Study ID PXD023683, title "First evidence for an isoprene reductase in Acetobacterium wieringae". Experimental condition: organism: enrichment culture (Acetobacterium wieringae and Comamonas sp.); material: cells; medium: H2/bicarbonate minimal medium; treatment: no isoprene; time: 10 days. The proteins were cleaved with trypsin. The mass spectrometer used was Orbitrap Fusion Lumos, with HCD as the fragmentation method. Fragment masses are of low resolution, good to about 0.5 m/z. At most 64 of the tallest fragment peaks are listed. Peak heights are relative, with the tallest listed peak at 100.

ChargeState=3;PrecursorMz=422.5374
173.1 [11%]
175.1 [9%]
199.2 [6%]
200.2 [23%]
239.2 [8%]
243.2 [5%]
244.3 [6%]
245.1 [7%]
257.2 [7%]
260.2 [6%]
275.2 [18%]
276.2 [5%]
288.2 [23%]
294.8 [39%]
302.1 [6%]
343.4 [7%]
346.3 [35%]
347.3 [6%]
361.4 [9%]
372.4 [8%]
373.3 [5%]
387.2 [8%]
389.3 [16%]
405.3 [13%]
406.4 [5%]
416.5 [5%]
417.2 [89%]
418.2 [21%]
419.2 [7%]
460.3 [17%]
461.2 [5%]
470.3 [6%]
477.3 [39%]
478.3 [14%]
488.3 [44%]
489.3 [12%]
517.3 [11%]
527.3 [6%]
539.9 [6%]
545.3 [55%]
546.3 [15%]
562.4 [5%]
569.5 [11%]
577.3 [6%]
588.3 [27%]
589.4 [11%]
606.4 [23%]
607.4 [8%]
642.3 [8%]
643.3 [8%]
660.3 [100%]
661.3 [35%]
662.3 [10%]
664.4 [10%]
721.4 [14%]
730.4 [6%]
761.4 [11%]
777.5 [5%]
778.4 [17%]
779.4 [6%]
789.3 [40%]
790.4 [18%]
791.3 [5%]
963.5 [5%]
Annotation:
| m/z | ion |
|---|---|
| 239.2 | y4^2 |
| 257.2 | y2-H2O |
| 260.2 | a2 |
| 275.2 | y2 |
| 288.2 | b2 |
| 294.8 | y5-H2O^2 |
| 346.3 | y3 |
| 361.4 | y6^2 |
| 389.3 | a3 |
| 417.2 | b3 |
| 418.2 | b3 iso1 |
| 460.3 | y4-NH3 or a4 |
| 470.3 | b4-H2O |
| 477.3 | y4 |
| 478.3 | y4 iso1 |
| 488.3 | b4 |
| 489.3 | b4 iso1 |
| 527.3 | b5-H2O |
| 545.3 | b5 |
| 546.3 | b5 iso1 |
| 588.3 | y5-H2O |
| 589.4 | y5-H2O iso1 |
| 606.4 | y5 |
| 607.4 | y5 iso1 |
| 642.3 | b6-H2O |
| 643.3 | b6-NH3 |
| 660.3 | b6 |
| 661.3 | b6 iso1 |
| 721.4 | y6 |
| 761.4 | y7-NH3 or a7 |
| 778.4 | y7 |
| 779.4 | y7 iso1 |
| 789.3 | b7 |
| 790.4 | b7 iso1 |
Possible sequences:
1) RMEAGDEMAKK: near certain, 99%
Modifications: none
Theoretical neutral mass: 1264.5904 Da
Precursor error: -0.0 ppm
Share of listed intensity explained: 78%
Backbone bonds with an ion: 8 of 10
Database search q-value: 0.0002
Residues the ladder does not order: R1-M2